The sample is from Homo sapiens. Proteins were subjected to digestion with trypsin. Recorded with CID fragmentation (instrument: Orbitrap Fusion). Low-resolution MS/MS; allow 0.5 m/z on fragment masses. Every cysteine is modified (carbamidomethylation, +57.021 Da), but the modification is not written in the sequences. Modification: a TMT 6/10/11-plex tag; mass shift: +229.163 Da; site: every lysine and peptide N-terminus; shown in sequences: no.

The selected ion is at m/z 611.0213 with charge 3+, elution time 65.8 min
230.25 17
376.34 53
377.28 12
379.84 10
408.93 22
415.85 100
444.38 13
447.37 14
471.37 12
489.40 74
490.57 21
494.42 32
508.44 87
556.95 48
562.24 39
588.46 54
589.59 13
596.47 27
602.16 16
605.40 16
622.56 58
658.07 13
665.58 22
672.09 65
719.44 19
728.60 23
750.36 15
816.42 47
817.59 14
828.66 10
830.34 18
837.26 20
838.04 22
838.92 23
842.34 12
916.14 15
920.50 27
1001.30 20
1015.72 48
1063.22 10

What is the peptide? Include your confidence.
LRSEDGQPMVLK
Certainty: 99%
Runners-up: none

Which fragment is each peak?
y1+ (376.34) | y1+ iso1 (377.28) | y5++ (408.93) | b5++ (415.85) | b6++ (444.38) | a2+ or y2-H2O+ (471.37) | y2+ (489.40) | y2+ iso1 (490.57) | b7++ (508.44) | b8++ (556.95) | y3+ (588.46) | y3+ iso1 (589.59) | precursor-H2O+++ (605.40) | b9++ (622.56) | y10-H2O++ (658.07) | b10++ (672.09) | y4+ (719.44) | b11++ (728.60) | y5+ (816.42) | y5+ iso1 (817.59) | b5+ (830.34) | b7+ (1015.72)